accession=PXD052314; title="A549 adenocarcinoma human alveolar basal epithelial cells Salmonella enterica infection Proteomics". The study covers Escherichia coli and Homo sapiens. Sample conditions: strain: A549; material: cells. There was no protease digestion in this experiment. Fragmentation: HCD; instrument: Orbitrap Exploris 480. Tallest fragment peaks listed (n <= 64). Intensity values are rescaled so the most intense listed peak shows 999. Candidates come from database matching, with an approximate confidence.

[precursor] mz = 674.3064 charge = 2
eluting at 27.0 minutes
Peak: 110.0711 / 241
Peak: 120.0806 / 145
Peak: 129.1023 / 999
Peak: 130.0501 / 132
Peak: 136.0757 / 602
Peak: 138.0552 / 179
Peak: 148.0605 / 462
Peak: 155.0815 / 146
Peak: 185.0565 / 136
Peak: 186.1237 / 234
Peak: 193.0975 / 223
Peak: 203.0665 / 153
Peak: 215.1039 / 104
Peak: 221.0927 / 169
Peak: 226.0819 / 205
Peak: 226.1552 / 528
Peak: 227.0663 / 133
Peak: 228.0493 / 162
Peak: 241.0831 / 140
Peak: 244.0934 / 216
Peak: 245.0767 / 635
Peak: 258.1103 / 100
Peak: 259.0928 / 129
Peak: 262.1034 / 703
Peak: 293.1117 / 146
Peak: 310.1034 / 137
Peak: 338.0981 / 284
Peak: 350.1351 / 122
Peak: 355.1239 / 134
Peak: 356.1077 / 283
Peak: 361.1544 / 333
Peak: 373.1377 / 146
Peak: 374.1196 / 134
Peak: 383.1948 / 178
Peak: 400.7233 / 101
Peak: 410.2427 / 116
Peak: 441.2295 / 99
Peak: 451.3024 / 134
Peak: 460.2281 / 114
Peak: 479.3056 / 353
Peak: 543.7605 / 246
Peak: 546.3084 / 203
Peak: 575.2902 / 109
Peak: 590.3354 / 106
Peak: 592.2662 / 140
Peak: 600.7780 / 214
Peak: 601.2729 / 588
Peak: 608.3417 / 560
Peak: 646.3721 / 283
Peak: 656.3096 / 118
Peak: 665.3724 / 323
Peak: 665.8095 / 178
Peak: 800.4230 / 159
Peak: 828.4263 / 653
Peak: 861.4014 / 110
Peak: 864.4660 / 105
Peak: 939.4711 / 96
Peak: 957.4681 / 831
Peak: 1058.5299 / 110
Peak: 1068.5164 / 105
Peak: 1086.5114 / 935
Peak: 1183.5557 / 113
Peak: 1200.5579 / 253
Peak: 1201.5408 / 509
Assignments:
m/z 130.05: y1-H2O
m/z 136.08: Imm-Y
m/z 148.06: y1
m/z 155.08: internal GP
m/z 186.12: internal KG
m/z 193.10: internal GY-CO
m/z 221.09: internal GY
m/z 226.16: b2
m/z 241.08: internal EE-H2O
m/z 244.09: y2-H2O
m/z 245.08: y2-NH3
m/z 259.09: internal EE
m/z 262.10: y2
m/z 293.11: internal YE
m/z 350.14: internal EGY
m/z 373.14: y3-H2O
m/z 374.12: y3-NH3
m/z 383.19: internal GPVE
m/z 543.76: b10^2+
m/z 590.34: b6-H2O
m/z 592.27: b11-NH3^2+
m/z 600.78: b11^2+
m/z 608.34: b6
m/z 828.43: b8
m/z 957.47: b9
m/z 1086.51: b10
m/z 1200.56: b11
Call: PKGPVEGYEENE (prob. 0.99)
Modifications: none
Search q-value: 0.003
Protein match: Multifunctional methyltransferase subunit TRM112-like protein (TRMT112, Q9UI30)
Neutral mass: 1346.598 Da